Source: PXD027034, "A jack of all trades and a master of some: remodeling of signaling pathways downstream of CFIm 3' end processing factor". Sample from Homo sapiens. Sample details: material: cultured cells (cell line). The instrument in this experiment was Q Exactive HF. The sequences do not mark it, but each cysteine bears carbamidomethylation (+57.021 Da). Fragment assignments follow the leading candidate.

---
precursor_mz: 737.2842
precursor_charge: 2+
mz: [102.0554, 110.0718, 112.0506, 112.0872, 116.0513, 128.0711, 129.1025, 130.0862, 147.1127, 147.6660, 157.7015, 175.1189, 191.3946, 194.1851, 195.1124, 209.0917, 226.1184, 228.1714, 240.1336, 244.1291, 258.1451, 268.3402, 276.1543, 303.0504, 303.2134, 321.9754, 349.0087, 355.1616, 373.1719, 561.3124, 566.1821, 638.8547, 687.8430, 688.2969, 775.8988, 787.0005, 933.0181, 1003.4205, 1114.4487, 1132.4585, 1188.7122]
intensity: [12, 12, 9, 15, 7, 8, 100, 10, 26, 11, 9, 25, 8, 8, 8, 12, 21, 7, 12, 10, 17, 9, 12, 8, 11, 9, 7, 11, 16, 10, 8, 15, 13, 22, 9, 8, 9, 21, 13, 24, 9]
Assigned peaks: no ion series assigned
Hits: no reliable match